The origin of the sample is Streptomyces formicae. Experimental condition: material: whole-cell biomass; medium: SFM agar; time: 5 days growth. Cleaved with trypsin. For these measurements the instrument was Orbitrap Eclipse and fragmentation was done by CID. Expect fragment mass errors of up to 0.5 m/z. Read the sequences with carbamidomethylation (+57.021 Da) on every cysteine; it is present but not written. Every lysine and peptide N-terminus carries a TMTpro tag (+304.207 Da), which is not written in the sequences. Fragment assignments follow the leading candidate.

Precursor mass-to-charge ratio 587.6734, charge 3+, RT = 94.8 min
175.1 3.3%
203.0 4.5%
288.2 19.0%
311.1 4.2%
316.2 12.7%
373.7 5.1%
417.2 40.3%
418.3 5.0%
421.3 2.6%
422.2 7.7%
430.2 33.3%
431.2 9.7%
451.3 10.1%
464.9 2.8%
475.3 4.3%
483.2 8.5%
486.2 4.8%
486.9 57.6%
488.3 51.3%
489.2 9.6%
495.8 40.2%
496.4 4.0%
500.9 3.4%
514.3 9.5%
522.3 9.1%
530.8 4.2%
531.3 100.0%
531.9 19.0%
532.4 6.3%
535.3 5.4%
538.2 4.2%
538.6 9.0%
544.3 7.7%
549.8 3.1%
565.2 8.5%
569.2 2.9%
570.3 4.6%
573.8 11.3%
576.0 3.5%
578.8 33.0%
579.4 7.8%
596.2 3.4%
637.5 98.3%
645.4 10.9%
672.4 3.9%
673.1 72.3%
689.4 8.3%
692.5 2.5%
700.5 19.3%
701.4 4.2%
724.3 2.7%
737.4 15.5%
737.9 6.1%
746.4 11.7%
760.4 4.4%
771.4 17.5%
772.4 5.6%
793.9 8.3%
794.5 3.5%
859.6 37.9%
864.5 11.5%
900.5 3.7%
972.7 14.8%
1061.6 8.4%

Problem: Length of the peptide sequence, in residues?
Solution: Its length is 14 residues.

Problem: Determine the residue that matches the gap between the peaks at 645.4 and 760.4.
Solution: The distance between the peaks is 115.0, which fits the residue mass of aspartate (D), 115.0.

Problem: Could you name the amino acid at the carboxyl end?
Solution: Arginine, i.e. R.

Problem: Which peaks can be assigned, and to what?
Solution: 175.1 y1, 288.2 y2, 417.2 y3, 418.3 y3 isotope, 486.9 b7-18^2, 488.3 y4, 489.2 y4 isotope, 495.8 b7^2, 514.3 b3-18, 522.3 b8-18^2, 531.3 b8^2, 549.8 y10-18^2, 570.3 y5-17, 578.8 b9-18^2, 637.5 b10^2, 645.4 b4, 673.1 b11^2, 700.5 y6 or y13^2, 737.4 b12^2, 760.4 b5, 771.4 y7, 772.4 y7 isotope, 793.9 b13^2, 900.5 y8, 1061.6 b8

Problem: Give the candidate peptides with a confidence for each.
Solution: GGLIDTEALVAELR
Est. probability: 99%
Other possibilities: none

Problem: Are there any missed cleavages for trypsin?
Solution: There are none.